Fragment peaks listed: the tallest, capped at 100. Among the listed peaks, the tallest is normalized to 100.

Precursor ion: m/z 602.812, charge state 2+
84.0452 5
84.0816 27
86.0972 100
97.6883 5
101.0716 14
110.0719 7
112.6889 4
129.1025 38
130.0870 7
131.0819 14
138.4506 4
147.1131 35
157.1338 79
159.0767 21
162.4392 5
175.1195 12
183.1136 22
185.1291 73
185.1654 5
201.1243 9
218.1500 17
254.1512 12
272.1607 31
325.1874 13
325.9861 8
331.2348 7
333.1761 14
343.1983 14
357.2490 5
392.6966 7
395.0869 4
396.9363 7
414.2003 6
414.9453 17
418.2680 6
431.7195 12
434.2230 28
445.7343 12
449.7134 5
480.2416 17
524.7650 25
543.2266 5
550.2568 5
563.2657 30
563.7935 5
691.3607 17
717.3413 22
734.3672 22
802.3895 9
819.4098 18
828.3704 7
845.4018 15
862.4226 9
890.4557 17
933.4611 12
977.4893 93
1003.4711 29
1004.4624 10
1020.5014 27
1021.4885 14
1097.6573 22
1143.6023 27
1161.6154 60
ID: LASAQK(+43.01)ETGEK
Est. probability: 90%
Formula: C49H85N15O20 | Monoisotopic mass: 1203.6095 Da | Measured neutral mass: 1203.609 Da
Ions assigned:
- imm(L/I), 86.0972
- a2, 157.1338
- b2, 185.1291
- y1-H2O, 129.1025
- y1, 147.1131
- b3, 272.1607
- y5, 563.2657
- y9-NH3, 1003.4711
- y4, 434.2230
- imm(K-NH3), 84.0816
- y9, 1020.5014
- y6, 734.3672
- y6-NH3, 717.3413
- int. AS, 159.0767
- y7-NH3, 845.4018
- int. AS-CO, 131.0819
- imm(Q), 101.0716
- y3, 333.1761
- b4, 343.1983
- b4-H2O, 325.1874
- y8, 933.4611
- b3-H2O, 254.1512
- y7 2+, 431.7195
- y7, 862.4226
- y1-NH3, 130.0870
- imm(E-H2O), 84.0452

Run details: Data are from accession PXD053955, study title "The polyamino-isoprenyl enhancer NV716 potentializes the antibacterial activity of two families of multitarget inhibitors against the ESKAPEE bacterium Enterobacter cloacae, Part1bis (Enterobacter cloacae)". In terms of species, the sample is from Enterobacter cloacae. Sample details: strain: ATCC 23355; material: cell lysate; extract: streptavidin enrichment of click-labelled proteins. Enzyme used for proteolysis: trypsin. Spectra from Q Exactive Plus. Processing: isotope clusters collapsed and converted to charge 1; other peaks left as measured.